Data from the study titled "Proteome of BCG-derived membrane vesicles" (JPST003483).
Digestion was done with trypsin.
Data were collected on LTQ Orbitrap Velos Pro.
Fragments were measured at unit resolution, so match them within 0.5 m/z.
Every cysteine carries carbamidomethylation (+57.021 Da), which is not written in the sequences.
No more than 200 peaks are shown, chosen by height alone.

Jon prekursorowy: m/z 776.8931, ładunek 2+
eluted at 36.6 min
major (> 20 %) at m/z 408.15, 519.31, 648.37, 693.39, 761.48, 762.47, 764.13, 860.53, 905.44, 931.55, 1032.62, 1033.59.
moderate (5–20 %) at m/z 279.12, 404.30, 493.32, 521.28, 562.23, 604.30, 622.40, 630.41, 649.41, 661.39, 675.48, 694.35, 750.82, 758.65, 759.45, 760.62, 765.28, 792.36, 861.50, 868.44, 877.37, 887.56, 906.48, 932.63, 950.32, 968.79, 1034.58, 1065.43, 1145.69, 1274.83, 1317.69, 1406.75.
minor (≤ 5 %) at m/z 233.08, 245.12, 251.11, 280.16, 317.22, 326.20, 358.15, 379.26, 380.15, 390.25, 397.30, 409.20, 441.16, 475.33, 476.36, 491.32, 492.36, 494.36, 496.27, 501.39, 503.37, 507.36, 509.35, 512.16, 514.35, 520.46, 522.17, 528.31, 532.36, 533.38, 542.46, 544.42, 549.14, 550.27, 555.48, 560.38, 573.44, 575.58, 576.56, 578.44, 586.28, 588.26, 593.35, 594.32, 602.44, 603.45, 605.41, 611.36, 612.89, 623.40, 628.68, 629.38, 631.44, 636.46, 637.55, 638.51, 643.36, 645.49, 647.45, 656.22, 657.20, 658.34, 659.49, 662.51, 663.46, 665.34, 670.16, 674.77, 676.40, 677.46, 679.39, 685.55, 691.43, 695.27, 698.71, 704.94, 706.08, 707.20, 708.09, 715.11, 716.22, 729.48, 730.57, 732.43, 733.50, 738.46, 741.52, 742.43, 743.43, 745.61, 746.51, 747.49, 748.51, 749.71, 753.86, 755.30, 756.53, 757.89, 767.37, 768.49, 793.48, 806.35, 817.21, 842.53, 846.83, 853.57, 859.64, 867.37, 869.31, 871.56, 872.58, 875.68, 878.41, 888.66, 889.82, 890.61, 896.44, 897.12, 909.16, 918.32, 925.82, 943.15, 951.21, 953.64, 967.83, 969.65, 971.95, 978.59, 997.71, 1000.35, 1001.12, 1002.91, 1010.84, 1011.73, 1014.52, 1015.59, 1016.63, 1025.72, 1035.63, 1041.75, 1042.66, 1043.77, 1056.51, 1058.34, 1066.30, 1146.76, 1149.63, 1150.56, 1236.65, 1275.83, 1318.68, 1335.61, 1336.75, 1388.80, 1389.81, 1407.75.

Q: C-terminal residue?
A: Lysine, i.e. K.

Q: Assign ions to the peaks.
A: 251.11 (a2), 279.12 (b2), 317.22 (y3), 404.30 (y4), 408.15 (b3), 409.20 (b3 isotope), 493.32 (a4), 519.31 (y5), 520.46 (y5 isotope), 521.28 (b4), 522.17 (b4 isotope), 594.32 (a5), 604.30 (b5-H2O), 605.41 (b5-H2O isotope), 622.40 (b5), 623.40 (b5 isotope), 648.37 (y6), 649.41 (y6 isotope), 665.34 (a6), 675.48 (b6-H2O), 676.40 (b6-H2O isotope), 693.39 (b6), 694.35 (b6 isotope), 743.43 (y7-H2O), 761.48 (y7), 762.47 (y7 isotope), 792.36 (b7), 793.48 (b7 isotope), 842.53 (y8-H2O), 860.53 (y8), 861.50 (y8 isotope), 887.56 (b8-H2O), 888.66 (b8-H2O isotope), 905.44 (b8), 906.48 (b8 isotope), 931.55 (y9), 932.63 (y9 isotope), 1016.63 (b9-H2O), 1032.62 (y10), 1033.59 (y10 isotope), 1034.58 (b9), 1035.63 (b9 isotope), 1145.69 (y11), 1146.76 (y11 isotope), 1149.63 (b10), 1150.56 (b10 isotope), 1236.65 (b11), 1274.83 (y12), 1275.83 (y12 isotope), 1317.69 (b12-H2O), 1318.68 (b12-H2O isotope), 1335.61 (b12), 1336.75 (b12 isotope), 1388.80 (b13-H2O), 1389.81 (y13), 1406.75 (b13), 1407.75 (b13 isotope)

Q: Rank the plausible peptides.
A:
1. YDEITAVLEDSVAK	high

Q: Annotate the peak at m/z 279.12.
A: You are looking at b2 at m/z 279.12, which corresponds to the first 2 residues (YD), charge 1+.

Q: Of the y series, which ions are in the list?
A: y3, y4, y5, y6, y7, y8, y9, y10, y11, y12 and y13.

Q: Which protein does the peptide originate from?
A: Putative asparagine synthetase [glutamine-hydrolyzing] (asnB, P9WN33), residues 259 to 272.

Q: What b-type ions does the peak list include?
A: b2, b3, b4, b5, b6, b7, b8, b9, b10, b11, b12 and b13.